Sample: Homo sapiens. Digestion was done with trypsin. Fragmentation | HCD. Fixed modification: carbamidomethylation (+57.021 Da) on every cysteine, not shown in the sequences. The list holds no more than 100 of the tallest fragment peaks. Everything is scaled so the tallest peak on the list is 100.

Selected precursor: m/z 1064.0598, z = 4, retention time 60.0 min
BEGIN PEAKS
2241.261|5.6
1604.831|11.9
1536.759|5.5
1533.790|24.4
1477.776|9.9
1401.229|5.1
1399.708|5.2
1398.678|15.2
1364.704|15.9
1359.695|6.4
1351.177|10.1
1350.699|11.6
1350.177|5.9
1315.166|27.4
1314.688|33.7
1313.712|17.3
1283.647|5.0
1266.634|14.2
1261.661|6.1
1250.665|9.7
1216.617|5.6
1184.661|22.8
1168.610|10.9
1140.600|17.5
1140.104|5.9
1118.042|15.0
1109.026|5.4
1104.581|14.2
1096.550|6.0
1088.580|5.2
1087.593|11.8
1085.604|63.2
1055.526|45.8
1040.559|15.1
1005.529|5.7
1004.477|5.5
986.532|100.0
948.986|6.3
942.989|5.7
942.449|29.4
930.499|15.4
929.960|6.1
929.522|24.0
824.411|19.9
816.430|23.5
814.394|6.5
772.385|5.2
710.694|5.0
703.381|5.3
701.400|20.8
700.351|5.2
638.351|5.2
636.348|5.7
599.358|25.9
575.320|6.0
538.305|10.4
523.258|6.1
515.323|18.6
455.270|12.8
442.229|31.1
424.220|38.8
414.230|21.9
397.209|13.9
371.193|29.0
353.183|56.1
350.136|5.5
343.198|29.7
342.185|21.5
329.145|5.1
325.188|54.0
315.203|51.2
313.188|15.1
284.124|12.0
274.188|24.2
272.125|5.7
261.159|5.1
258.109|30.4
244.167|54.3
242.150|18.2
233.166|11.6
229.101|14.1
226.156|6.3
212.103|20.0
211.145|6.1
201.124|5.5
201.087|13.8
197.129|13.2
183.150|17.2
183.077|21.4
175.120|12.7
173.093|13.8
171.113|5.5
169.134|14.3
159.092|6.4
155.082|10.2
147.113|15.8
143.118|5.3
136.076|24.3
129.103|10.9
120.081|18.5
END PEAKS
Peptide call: EAGLAPVPMIIFAKDGHFALEELAQAGYEVVGLDWTVAPK, 99%
Modifications: none
Calculated mass: 4252.1919 Da
Share of listed intensity explained: 59%
Cleavages seen: 20 of 39
Residues the ladder does not order: E1-A2, P6-V7, P8-D15, G16-E21, E22-Q25, G27-Y28, T36-V37
Matched peaks: y9 = 986.53; y10 = 1085.60; b4-H2O = 353.18; y2 = 244.17; y3 = 315.20; b5-H2O = 424.22; b5 = 442.23; b3 = 258.11; a4 = 343.20; b4 = 371.19; y14 = 1533.79; imm(Y) = 136.08; y8 = 929.52; y7 = 816.43; y11 = 1184.66; int. PMI = 342.19; b2-H2O = 183.08; y6 = 701.40; y5 = 515.32; imm(F) = 120.08; int. AGL = 242.15; y12 = 1313.71; y1 = 147.11; int. LAQ = 313.19; int. PV-CO = 169.13; b21++ = 1104.58; int. PM = 229.10; b2 = 201.09; a2 = 173.09; int. PV = 197.13; int. PMII = 455.27; y15 = 1604.83; y25++ = 1350.70; int. IF-CO = 233.17; y1-H2O = 129.10; int. PVPMI = 538.31; imm(W) = 159.09; y2-H2O = 226.16; int. GYE = 350.14; int. GL = 171.11; int. TV = 201.12; int. GL-CO = 143.12; b7 = 638.35; y26-NH3++ = 1399.71; int. IF = 261.16